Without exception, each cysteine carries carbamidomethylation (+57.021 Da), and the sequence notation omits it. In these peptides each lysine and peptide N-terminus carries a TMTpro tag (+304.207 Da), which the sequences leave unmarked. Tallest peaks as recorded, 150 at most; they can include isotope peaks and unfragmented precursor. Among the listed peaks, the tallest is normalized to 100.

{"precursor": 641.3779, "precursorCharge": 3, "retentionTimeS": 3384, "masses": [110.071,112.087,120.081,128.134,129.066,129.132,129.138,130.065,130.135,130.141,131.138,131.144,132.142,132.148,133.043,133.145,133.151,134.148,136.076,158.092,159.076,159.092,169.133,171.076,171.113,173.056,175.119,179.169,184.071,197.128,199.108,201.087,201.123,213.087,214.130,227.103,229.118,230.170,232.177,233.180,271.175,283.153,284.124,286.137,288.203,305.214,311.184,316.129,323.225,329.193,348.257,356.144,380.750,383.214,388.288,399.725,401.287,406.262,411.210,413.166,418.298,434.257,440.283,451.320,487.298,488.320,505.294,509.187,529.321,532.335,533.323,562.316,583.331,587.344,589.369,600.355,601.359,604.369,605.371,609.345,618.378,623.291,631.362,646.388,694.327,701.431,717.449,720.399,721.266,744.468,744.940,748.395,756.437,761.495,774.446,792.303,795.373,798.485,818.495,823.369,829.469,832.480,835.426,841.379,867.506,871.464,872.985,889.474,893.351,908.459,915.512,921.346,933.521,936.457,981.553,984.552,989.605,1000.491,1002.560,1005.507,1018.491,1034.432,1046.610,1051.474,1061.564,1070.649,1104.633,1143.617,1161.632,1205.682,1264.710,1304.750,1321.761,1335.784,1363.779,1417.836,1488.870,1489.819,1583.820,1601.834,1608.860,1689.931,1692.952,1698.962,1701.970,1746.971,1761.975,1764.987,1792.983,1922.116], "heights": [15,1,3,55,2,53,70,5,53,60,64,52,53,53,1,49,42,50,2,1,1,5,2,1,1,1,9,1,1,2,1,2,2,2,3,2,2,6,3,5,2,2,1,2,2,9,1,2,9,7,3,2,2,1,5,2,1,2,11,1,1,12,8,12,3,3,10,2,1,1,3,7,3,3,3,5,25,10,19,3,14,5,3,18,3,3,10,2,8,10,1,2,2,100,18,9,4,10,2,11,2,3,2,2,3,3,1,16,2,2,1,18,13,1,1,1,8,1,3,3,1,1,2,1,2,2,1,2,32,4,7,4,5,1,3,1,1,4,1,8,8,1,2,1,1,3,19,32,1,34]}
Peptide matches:
1) EAIVTDLDPGRK, probability 0.99
Mods: only the fixed ones
Theoretical neutral mass: 1921.1130 Da
Precursor mass error: -0.6 ppm
Matched intensity: 65%
Cleavages seen: 9 of 11
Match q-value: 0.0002
Order not fixed by the main ion series: P9-R11
Fragment annotation: 451.320 [y1]; 761.495 [y4]; 989.605 [y6]; 1104.633 [y7]; 1205.682 [y8]; 1304.750 [y9]; 1417.836 [y10]; 1488.870 [y11]; 744.940 [y11²⁺]; 434.257 [b1]; 505.294 [b2]; 618.378 [b3]; 717.449 [b4]; 818.495 [b5]; 933.521 [b6]; 1046.610 [b7]; 1161.632 [b8]; 744.468 [y4-NH3]; 915.512 [b6-H2O]; 1143.617 [b8-H2O]; 406.262 [a1]; 1922.116 [p]; 311.184 [int PGR]; 112.087 [imm. R-NH3]; 305.214 [whole tag]; 128.134 [reporter ion]; 129.132 [reporter ion]; 129.138 [reporter ion]; 130.135 [reporter ion]; 130.141 [reporter ion]; 131.138 [reporter ion]; 131.144 [reporter ion]; 132.142 [reporter ion]; 132.148 [reporter ion]; 133.145 [reporter ion]; 133.151 [reporter ion]; 134.148 [reporter ion]

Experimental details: The origin of the sample is Rattus norvegicus. Recorded for this sample: material: hippocampus; time: aged (70 weeks old at start); tmt mix: ethanol gavage and water gavage rats; fraction: 23. Proteins were digested with trypsin. Recorded on Q Exactive HF.